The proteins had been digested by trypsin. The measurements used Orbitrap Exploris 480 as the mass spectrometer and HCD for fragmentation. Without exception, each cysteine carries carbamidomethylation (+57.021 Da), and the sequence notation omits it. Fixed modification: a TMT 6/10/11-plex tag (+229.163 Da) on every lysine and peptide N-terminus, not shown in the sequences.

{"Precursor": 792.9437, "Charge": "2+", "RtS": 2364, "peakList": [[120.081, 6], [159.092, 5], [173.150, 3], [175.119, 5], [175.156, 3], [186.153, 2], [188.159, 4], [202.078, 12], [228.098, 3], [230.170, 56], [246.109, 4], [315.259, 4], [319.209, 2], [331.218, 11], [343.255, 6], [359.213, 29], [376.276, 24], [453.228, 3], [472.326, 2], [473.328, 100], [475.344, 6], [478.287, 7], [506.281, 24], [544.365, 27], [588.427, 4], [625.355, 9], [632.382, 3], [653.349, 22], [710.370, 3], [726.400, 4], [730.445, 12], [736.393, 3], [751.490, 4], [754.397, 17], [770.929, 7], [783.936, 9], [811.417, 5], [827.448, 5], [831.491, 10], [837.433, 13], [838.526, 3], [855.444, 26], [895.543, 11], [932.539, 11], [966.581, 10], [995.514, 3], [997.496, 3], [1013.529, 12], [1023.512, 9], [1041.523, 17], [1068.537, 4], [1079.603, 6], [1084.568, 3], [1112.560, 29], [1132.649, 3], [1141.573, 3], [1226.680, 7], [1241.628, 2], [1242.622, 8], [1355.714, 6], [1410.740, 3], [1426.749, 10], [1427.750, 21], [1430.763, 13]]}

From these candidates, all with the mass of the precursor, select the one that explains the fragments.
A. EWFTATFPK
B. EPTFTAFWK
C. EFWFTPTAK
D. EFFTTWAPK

D
Matches among the b and y ions: 5 for A, 3 for B, 5 for C and 15 for D.

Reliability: 99%
Annotation: 120.081 (immonium F), 159.092 (immonium W), 230.170 (whole tag), 331.218 (a1), 359.213 (b1), 376.276 (y1), 473.328 (y2), 478.287 (a2), 506.281 (b2), 544.365 (y3), 625.355 (a3), 653.349 (b3), 726.400 (a4), 730.445 (y4), 736.393 (b4-18), 754.397 (b4), 783.936 (p-18^2), 827.448 (a5), 831.491 (y5), 837.433 (b5-18), 855.444 (b5), 932.539 (y6), 1013.529 (a6), 1023.512 (b6-18), 1041.523 (b6), 1079.603 (y7), 1084.568 (a7), 1112.560 (b7), 1226.680 (y8)